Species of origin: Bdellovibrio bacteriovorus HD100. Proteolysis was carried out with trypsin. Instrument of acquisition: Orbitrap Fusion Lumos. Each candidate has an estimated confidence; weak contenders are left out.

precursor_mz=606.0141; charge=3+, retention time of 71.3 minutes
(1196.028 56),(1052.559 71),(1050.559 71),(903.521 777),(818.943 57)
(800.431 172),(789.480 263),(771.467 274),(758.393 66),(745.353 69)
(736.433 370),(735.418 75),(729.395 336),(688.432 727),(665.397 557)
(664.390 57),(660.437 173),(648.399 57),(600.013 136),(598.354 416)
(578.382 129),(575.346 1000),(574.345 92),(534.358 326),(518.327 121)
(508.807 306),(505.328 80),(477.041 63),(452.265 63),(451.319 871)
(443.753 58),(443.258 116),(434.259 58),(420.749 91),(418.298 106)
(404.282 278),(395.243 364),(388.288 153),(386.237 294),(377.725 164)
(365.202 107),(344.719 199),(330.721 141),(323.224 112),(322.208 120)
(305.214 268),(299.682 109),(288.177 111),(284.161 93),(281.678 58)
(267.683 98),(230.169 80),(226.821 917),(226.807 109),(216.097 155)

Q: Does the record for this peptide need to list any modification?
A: Yes (a TMTpro tag on the N-terminus, oxidation on M10 and a TMTpro tag on K11).

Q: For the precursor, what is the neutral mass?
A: 1815.020 Da, the result of (m/z minus 1.00728) times 3.

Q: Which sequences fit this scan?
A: (+304.21)-VNGITNLAMM(+15.99)K(+304.21), 99%

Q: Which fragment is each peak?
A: internal TN 216.097 | y2-CH4SO²⁺ 267.683 | y2²⁺ 299.682 | cleaved tag 305.214 | y3²⁺ 365.202 | b1 404.282 | y1 451.319 | b2 518.327 | y2-CH4SO 534.358 | b3 575.346 | y2 598.354 | p-H2O³⁺ 600.013 | a4 660.437 | y3-CH4SO 665.397 | b4 688.432 | y3 729.395 | y4-CH4SO 736.433 | b5-H2O 771.467 | b5 789.480 | y4 800.431 | b6 903.521

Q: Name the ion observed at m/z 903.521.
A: m/z 903.521 is due to b6, that is, the first 6 residues (VNGITN), charge 1+.